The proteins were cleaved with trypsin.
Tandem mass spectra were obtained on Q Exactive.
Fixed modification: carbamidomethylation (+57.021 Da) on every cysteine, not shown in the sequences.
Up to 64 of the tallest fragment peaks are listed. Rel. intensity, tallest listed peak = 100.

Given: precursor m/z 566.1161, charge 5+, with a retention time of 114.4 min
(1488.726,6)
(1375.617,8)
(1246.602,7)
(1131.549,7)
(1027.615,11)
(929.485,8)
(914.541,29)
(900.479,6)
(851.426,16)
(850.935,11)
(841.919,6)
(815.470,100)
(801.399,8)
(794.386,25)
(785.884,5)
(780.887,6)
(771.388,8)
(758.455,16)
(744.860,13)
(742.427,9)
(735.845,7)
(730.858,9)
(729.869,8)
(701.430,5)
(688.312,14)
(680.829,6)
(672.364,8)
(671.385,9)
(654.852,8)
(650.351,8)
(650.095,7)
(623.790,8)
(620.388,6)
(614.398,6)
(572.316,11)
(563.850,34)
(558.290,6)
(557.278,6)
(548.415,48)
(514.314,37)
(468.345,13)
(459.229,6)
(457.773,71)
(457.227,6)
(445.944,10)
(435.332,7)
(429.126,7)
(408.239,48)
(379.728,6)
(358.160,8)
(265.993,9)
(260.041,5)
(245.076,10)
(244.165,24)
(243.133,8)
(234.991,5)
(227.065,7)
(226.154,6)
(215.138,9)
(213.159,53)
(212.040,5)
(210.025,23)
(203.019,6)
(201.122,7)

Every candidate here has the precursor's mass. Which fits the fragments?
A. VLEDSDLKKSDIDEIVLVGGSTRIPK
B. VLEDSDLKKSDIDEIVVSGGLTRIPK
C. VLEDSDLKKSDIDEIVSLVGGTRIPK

A. Matched b and y fragment ions: 19 for A, 15 for B and 15 for C.

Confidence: very high
Fragment assignments: {"244.165": "y2+", "614.398": "y5+", "701.430": "y6+", "758.455": "y7+", "379.728": "y7++", "815.470": "y8+", "408.239": "y8++", "914.541": "y9+", "457.773": "y9++", "1027.615": "y10+", "514.314": "y10++", "563.850": "y11++", "620.388": "y12++", "742.427": "y14++", "213.159": "b2+", "457.227": "b4+", "729.869": "b13++", "794.386": "b14++", "850.935": "b15++", "226.154": "y2-H2O+", "785.884": "b14-NH3++", "841.919": "b15-H2O++", "215.138": "int(LE-CO)", "227.065": "int(ED-H2O)", "243.133": "int(LE)", "245.076": "int(ED)", "358.160": "int(LED)"}